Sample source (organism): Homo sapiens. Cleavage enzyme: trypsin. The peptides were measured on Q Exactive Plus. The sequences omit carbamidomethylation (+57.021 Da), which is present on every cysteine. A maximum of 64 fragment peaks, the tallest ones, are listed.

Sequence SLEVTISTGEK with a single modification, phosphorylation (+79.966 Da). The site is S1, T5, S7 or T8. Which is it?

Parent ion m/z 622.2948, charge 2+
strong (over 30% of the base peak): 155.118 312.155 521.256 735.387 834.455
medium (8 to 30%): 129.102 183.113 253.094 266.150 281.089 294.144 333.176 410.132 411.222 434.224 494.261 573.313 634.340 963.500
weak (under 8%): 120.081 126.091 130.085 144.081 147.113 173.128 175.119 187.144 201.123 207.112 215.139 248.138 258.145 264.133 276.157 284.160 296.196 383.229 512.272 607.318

The site is S1, that is, S(ph)LEVTISTGEK. With the modification on S1 there is a fit to y7 at 735.387, y8 at 834.455 and y9 at 963.500; with it on T5 there is not. On the basis of y5 at 521.256, y7 at 735.387 and y8 at 834.455, the site that fits is S1, not S7. The evidence from y5 at 521.256, y7 at 735.387 and y8 at 834.455 fits S1 and not T8.

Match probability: 0.99
Assignments:
312.16,b3-H3PO4
834.46,y8
735.39,y7
521.26,y5
183.11,b2-H3PO4
963.50,y9
634.34,y6
434.22,y4
129.10,y1-H2O
410.13,b3
333.18,y3
281.09,b2
253.09,a2
411.22,b4-H3PO4
147.11,y1
201.12,int(VT)
215.14,int(TI)
130.09,y1-NH3
173.13,int(VT-CO)
512.27,b5-H3PO4
258.15,y2-H2O
276.16,y2
187.14,int(TI-CO)